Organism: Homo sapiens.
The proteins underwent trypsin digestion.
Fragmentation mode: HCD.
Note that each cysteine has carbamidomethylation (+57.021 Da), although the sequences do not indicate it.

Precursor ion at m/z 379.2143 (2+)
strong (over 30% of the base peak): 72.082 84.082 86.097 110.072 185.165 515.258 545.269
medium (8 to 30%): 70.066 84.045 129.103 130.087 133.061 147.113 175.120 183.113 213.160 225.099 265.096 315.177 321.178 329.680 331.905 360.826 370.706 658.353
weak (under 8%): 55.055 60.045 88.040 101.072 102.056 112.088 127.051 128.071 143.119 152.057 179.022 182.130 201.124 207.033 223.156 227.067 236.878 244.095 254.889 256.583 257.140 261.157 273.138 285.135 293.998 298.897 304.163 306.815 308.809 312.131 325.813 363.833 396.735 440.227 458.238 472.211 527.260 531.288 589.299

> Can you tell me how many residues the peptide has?
7 amino acid residues.

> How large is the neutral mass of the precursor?
Neutral mass: 756.414 Da; formula: (m/z − 1.00728) × 2.

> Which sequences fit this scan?
VLSHSSK (high)

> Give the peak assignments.
147.113 y1 | 321.178 y3 | 458.238 y4 | 545.269 y5 | 273.138 y5(2+) | 658.353 y6 | 329.680 y6(2+) | 213.160 b2 | 129.103 y1-18 | 130.087 y1-17 | 440.227 y4-18 | 527.260 y5-18 | 185.165 a2 | 370.706 precursor-17(2+) | 183.113 int. LS-18 | 201.124 int. LS | 225.099 int. SH | 312.131 int. SHS | 60.045 S immonium | 72.082 V immonium | 84.082 K-17 immonium | 86.097 L/I immonium | 110.072 H immonium

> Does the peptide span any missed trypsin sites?
No site was missed.